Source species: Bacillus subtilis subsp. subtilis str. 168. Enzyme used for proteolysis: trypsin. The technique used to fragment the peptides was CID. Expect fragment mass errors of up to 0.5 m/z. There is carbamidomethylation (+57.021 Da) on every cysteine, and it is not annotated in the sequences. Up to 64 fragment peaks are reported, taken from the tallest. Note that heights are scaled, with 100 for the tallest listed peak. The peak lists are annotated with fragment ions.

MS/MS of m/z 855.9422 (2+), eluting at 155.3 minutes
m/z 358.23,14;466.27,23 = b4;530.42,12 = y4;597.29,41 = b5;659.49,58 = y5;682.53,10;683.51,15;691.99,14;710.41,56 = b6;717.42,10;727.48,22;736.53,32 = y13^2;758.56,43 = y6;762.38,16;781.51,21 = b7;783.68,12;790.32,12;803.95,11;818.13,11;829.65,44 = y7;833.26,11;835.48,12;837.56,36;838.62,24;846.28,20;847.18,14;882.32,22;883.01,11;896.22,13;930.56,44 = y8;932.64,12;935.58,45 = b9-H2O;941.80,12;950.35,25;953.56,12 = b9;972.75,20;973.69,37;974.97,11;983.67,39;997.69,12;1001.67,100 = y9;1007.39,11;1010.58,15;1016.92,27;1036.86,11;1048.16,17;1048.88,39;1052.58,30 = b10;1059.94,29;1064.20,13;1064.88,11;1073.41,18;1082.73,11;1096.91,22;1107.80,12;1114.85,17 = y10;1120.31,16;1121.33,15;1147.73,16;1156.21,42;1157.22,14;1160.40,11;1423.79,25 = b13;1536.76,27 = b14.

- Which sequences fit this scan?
  (pyro)-QQPEMIATAVEELLR
Certainty: confident
Other contenders: none

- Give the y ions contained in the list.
  y4, y5, y6, y7, y8, y9, y10 and y13.